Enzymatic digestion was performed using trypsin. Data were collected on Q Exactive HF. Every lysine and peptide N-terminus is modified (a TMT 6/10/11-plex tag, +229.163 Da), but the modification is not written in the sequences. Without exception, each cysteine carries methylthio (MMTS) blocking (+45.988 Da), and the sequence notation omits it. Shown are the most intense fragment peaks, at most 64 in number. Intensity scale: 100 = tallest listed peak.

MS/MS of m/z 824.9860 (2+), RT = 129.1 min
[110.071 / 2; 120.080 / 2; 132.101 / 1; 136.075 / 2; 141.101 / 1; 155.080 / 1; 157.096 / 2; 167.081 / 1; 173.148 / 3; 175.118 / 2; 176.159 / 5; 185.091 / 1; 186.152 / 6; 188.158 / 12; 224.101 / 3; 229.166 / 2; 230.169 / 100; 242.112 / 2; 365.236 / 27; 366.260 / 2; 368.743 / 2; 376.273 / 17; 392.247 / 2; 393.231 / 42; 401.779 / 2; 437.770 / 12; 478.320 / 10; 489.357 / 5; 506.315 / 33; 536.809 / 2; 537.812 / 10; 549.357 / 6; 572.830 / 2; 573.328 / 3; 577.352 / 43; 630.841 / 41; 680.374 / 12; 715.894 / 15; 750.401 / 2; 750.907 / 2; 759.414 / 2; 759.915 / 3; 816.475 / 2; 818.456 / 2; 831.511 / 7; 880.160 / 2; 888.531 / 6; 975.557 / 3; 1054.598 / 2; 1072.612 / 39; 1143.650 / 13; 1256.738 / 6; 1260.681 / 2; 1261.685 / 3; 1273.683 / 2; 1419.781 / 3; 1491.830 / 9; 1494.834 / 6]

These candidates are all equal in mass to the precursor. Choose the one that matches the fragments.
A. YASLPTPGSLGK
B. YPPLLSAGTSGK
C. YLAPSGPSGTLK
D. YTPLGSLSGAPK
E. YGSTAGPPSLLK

C; YLAPSGPSGTLK. The b and y ions that match come to 5 for A, 4 for B, 14 for C, 5 for D and 6 for E.

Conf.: near certain
Fragment assignments: 376.273 = y1 | 489.357 = y2 | 831.511 = y6 | 888.531 = y7 | 975.557 = y8 | 1072.612 = y9 | 536.809 = y9++ | 1143.650 = y10 | 1256.738 = y11 | 393.231 = b1 | 506.315 = b2 | 577.352 = b3 | 818.456 = b6 | 1273.683 = b11 | 1054.598 = y9-H2O | 365.236 = a1 | 478.320 = a2 | 549.357 = a3 | 816.475 = p-NH3++ | 155.080 = internal GP | 157.096 = internal PS-CO | 167.081 = internal PS-H2O | 185.091 = internal PS | 224.101 = internal PSG-H2O | 242.112 = internal PSG | 136.075 = Imm-Y | 230.169 = cleaved tag